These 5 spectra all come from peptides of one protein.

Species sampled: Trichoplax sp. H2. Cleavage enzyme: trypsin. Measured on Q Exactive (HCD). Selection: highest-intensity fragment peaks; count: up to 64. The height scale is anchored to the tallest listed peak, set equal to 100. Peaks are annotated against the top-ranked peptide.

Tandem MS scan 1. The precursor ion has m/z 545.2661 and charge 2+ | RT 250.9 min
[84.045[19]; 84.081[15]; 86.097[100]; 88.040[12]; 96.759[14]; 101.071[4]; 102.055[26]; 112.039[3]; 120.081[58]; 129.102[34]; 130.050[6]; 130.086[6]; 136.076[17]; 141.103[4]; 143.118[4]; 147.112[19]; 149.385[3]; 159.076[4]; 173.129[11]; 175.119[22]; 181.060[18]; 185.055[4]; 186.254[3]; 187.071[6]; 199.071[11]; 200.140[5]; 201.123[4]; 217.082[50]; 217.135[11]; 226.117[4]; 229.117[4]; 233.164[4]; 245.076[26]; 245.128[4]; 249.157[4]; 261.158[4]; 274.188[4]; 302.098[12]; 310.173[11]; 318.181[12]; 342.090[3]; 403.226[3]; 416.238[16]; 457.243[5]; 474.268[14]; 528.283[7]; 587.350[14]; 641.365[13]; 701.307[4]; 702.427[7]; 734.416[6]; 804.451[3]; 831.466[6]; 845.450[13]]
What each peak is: 147.112 -> y_1; 310.173 -> y_2; 457.243 -> y_3; 528.283 -> y_4; 641.365 -> y_5; 845.450 -> y_7; 245.076 -> b_2; 302.098 -> b_3; 129.102 -> y_1-18; 130.086 -> y_1-17; 88.040 -> a_1; 217.082 -> a_2; 159.076 -> int. EG-28; 187.071 -> int. EG; 233.164 -> int. FL-28; 261.158 -> int. FL; 318.181 -> int. GFL; 84.045 -> immonium E-18; 84.081 -> immonium K-17; 86.097 -> immonium L/I; 102.055 -> immonium E; 120.081 -> immonium F; 136.076 -> immonium Y
Putative peptide: DEGFLAFYK
Match probability: 0.99
Other contenders: none

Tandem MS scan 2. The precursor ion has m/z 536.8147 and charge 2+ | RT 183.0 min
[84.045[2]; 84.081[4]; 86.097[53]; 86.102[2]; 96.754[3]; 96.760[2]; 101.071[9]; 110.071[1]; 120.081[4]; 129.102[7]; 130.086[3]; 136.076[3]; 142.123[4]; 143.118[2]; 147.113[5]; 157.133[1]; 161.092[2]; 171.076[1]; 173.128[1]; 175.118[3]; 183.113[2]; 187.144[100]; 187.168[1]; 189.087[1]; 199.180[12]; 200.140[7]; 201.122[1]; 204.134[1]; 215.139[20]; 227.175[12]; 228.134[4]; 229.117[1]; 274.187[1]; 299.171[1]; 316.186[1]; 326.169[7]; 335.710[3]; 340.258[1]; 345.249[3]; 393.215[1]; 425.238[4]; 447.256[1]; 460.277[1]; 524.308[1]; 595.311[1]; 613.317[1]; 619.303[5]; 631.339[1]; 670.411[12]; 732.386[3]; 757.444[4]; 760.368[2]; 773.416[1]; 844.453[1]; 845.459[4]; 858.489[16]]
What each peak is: 147.113 -> y_1; 345.249 -> y_3; 460.277 -> y_4; 670.411 -> y_6; 335.710 -> y_6^2; 757.444 -> y_7; 858.489 -> y_8; 215.139 -> b_2; 316.186 -> b_3; 129.102 -> y_1-18; 130.086 -> y_1-17; 187.144 -> a_2; 161.092 -> int. TS-28; 171.076 -> int. TS-18; 189.087 -> int. TS; 201.122 -> int. LD-28; 229.117 -> int. LD; 326.169 -> int. PLD; 425.238 -> int. PLDV; 524.308 -> int. PLDVV; 84.081 -> immonium K-17; 86.097 -> immonium L/I
Putative peptide: TITSPLDVVK
Match probability: 0.99
Other contenders: none

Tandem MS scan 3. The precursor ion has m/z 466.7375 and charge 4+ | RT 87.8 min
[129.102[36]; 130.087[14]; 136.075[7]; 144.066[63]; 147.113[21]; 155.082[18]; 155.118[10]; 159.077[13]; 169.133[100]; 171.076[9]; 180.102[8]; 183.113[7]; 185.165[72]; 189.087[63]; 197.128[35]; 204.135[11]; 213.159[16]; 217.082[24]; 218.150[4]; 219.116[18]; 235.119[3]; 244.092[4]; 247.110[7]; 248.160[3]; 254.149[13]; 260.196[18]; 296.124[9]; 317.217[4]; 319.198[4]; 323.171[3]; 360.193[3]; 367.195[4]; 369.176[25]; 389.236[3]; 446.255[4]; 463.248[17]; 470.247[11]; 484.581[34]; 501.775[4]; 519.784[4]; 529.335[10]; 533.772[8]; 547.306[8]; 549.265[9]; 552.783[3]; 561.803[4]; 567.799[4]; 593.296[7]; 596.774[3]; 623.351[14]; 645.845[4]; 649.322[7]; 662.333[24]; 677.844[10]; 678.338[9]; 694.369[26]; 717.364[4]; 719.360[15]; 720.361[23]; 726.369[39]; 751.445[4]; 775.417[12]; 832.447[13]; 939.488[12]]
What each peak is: 147.113 -> y_1; 260.196 -> y_2; 389.236 -> y_3; 623.351 -> y_5; 751.445 -> y_6; 677.844 -> y_12^2; 726.369 -> y_13^2; 484.581 -> y_13^3; 217.082 -> b_2; 129.102 -> y_1-18; 130.087 -> y_1-17; 533.772 -> y_9-17^2; 645.845 -> y_12-64^2; 694.369 -> y_13-64^2; 717.364 -> y_13-18^2; 296.124 -> b_3-18; 549.265 -> b_6-18; 189.087 -> a_2; 254.149 -> int. VPG; 369.176 -> int. PGVD
Putative peptide: DTPVPGVDQGM(ox)KPHELK
Match probability: 0.99
Other contenders: none

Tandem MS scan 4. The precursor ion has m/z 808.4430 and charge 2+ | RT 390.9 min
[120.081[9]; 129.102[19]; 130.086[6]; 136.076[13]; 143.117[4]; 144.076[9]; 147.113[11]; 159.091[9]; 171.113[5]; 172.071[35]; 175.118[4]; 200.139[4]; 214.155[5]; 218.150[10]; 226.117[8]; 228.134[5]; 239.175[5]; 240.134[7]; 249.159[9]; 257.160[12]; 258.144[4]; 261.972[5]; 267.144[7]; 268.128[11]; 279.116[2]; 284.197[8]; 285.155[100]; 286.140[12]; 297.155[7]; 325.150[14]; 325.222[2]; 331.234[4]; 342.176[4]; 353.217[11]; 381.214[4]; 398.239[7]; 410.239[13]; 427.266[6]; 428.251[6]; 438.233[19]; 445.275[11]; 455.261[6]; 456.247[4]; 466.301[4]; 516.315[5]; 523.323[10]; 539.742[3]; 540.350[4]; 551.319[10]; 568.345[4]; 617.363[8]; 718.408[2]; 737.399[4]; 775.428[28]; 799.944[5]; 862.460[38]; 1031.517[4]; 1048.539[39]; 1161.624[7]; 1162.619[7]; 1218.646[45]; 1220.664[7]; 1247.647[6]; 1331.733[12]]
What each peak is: 147.113 -> y_1; 218.150 -> y_2; 331.234 -> y_3; 445.275 -> y_4; 516.315 -> y_5; 617.363 -> y_6; 718.408 -> y_7; 775.428 -> y_8; 862.460 -> y_9; 1048.539 -> y_10; 1161.624 -> y_11; 1218.646 -> y_12; 1331.733 -> y_13; 172.071 -> b_2; 285.155 -> b_3; 398.239 -> b_4; 455.261 -> b_5; 568.345 -> b_6; 129.102 -> y_1-18; 130.086 -> y_1-17; 200.139 -> y_2-18; 427.266 -> y_4-18; 428.251 -> y_4-17; 1031.517 -> y_10-17; 267.144 -> b_3-18; 268.128 -> b_3-17; 381.214 -> b_4-17; 438.233 -> b_5-17; 551.319 -> b_6-17; 737.399 -> b_7-17; 144.076 -> a_2; 257.160 -> a_3; 540.350 -> a_6; 143.117 -> int. GL-28; 171.113 -> int. GL; 228.134 -> int. NL; 284.197 -> int. GLL; 159.091 -> immonium W; 1162.619 -> y_11 13C
Putative peptide: NGLLGLWSGTTANLAK
Match probability: 0.99
Other contenders: none

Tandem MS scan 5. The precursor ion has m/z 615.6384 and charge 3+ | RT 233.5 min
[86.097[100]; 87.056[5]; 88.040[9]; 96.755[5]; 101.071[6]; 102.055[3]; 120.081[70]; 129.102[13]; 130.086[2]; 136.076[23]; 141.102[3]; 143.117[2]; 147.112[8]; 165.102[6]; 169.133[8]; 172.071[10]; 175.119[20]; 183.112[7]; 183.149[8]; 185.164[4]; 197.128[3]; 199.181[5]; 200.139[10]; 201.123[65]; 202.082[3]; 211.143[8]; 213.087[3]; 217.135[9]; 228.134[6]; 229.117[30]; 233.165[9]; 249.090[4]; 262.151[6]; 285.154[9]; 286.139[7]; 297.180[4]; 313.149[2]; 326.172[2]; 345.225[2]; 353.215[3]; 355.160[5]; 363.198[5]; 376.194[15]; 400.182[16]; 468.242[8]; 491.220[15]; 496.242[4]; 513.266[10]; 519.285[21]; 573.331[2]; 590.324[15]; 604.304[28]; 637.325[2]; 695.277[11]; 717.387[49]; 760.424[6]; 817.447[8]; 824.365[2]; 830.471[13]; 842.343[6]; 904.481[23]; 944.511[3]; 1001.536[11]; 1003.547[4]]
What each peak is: 175.119 -> y_1; 262.151 -> y_2; 363.198 -> y_3; 519.285 -> y_5; 590.324 -> y_6; 760.424 -> y_8; 817.447 -> y_9; 904.481 -> y_10; 1003.547 -> y_11; 249.090 -> b_2; 695.277 -> b_6; 842.343 -> b_7; 202.082 -> int. SGG; 228.134 -> int. GGL; 86.097 -> immonium L/I; 87.056 -> immonium N; 101.071 -> immonium Q; 120.081 -> immonium F
Putative peptide: M(ox)TFGQNFVSGGLAGVTSR
Match probability: 0.99
Other contenders: none
Another precursor seems to contribute: DLGNILLDNSR, 2+, precursor 615.33. Ions: 229.117 -> b_2; 286.139 -> b_3; 376.194 -> y_3; 400.182 -> b_4; 491.220 -> y_4; 513.266 -> b_5; 604.304 -> y_5; 717.387 -> y_6; 830.471 -> y_7; 944.511 -> y_8; 1001.536 -> y_9

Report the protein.
Solute carrier family 25 member 43 (TRIADDRAFT_36034, B3RW99, Trichoplax adhaerens).

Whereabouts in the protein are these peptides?
MTFGQNFVSGGLAGVTSR (10-27), TITSPLDVVK (28-37), DEGFLAFYK (159-167), NGLLGLWSGTTANLAK (262-277), DTPVPGVDQGMKPHELK (309-325).

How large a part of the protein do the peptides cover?
Coverage 21% (70/333 residues).